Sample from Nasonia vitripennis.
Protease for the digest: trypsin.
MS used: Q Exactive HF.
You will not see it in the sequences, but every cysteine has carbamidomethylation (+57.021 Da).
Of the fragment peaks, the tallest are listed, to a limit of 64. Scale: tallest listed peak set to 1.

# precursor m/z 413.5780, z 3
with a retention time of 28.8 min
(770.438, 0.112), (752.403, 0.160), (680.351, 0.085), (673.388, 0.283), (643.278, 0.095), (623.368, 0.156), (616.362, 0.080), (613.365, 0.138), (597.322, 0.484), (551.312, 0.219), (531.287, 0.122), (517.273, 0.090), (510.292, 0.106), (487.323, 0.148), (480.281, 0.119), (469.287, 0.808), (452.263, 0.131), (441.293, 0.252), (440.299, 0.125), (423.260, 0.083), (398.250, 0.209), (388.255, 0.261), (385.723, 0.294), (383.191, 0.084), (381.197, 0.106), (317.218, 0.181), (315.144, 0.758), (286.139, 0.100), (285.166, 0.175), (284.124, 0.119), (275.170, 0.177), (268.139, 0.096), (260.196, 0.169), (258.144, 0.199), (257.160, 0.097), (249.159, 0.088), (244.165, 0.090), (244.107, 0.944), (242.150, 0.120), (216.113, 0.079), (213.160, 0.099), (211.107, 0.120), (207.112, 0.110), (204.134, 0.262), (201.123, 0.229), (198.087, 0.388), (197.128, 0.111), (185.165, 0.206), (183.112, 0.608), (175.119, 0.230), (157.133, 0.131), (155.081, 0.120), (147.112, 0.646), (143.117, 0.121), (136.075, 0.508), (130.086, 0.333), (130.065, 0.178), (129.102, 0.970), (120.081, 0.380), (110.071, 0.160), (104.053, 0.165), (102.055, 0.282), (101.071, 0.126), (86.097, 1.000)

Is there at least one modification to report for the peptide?
No modification to report.

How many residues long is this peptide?
11 residues in total.

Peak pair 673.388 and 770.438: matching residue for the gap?
The gap comes to 97.050. The residue that fits is proline (P), residue mass 97.053.

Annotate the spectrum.
immonium L/I 86.097
a1 101.071
immonium E 102.055
y1-H2O 129.102
y1-NH3 130.086
y1 147.112
y4^2 244.165
y2-H2O 257.160
y2-NH3 258.144
b2-NH3 268.139
y2 275.170
int(PGE) 284.124
b2 285.166
int(GEV) 286.139
int(PGEV) 383.191
y7^2 385.723
y3 388.255
b3 398.250
a4 441.293
b4-NH3 452.263
b4 469.287
y4 487.323
y5 616.362
y6 673.388
b7 752.403
y7 770.438

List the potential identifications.
QRLAPGEVLQK
Confidence: 0.99

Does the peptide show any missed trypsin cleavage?
n = 1; after R2.

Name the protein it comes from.
Lipocalin/cytosolic fatty-acid binding domain-containing protein (A0A7M6UFL2), residues 156 to 166; it is shared, with other genes numbering 1.

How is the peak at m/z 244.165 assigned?
The peak at m/z 244.165 is assigned to y4^2, which represents the last 4 residues (VLQK), charge 2+.

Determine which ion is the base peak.
Identity of m/z 86.097: immonium L/I - the immonium ion of leucine or isoleucine.